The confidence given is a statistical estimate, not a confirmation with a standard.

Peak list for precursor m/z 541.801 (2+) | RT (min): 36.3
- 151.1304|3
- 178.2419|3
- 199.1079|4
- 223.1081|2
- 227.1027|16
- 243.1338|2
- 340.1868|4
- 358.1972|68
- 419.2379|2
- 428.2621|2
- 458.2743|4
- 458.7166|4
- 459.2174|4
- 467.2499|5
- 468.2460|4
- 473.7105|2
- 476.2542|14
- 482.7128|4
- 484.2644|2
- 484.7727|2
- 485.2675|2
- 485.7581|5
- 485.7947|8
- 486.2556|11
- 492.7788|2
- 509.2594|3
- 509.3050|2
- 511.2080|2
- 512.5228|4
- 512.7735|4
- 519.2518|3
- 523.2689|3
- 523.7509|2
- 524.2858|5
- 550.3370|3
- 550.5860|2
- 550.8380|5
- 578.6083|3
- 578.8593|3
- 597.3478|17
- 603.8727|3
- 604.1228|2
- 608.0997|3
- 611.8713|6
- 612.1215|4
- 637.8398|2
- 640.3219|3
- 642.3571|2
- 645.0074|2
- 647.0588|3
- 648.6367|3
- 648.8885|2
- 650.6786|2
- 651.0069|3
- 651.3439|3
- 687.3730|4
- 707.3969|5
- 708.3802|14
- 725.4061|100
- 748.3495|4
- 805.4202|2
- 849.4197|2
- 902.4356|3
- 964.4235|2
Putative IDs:
  QRVNVQPEL, 90%
Modified residues: none | Theoretical neutral mass: 1081.5880 Da | Backbone bonds with an ion: 3 of 8 | Source protein: Geranylgeranyl transferase type-2 subunit beta (RABGGTB, P53611) | Protein's organism: Homo sapiens | Measured neutral mass: 1081.587 Da
Peak assignments: 199.1079 internal PE-CO, 227.1027 internal PE, 243.1338 y2-H2O, 340.1868 y3-H2O, 358.1972 y3, 467.2499 b8-H2O^2, 468.2460 y4-H2O, 476.2542 b8^2, 486.2556 y4, 597.3478 b5, 707.3969 b6-H2O, 708.3802 b6-NH3, 725.4061 b6

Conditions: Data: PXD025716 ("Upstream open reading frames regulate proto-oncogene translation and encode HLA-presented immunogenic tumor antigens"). The biological material was derived from Homo sapiens. Sample conditions: material: CD34-enriched hematopoietic progenitor cells from mobilized blood; clinical group: benign (no hematological malignancy); extract: HLA class I peptides (W6/32 immunoaffinity); method: nano-LC-MS/MS, Orbitrap Fusion Lumos, CID, positive. Keep in mind that nobody digested this sample with a protease before measuring it. Spectra were acquired by CID fragmentation.